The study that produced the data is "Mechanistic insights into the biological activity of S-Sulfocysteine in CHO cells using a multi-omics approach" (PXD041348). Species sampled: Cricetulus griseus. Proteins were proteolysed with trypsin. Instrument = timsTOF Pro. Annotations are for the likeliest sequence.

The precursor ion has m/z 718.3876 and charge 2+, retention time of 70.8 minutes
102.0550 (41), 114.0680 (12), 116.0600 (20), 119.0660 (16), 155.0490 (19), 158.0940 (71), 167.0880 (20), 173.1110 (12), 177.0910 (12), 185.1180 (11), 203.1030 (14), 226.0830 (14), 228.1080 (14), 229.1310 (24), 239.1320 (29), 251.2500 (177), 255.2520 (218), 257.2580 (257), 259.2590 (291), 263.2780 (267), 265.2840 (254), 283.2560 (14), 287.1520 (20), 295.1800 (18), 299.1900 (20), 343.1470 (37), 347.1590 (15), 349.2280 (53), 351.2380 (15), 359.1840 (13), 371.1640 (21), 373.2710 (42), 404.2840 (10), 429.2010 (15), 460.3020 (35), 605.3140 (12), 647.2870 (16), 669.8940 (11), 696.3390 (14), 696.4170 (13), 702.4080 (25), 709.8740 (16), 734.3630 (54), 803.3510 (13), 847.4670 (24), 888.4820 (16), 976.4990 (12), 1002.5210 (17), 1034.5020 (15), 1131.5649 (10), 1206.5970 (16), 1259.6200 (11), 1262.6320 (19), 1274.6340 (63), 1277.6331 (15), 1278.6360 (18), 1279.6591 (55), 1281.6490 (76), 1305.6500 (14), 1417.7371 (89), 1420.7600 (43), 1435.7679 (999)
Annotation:
702.4080: y6
888.4820: y8 +GE
1002.5210: y9 +N
605.3140: b3 +[TMTpro]-ENG
734.3630: b4 +E
976.4990: b6 +IE
158.0940: y1-NH3
229.1310: y2-NH3
709.8740: precursor-NH3++
1435.7679: precursor
102.0550: imm E
Sequence: [TMTpro]-ENGEIETIAR - moderate, 80%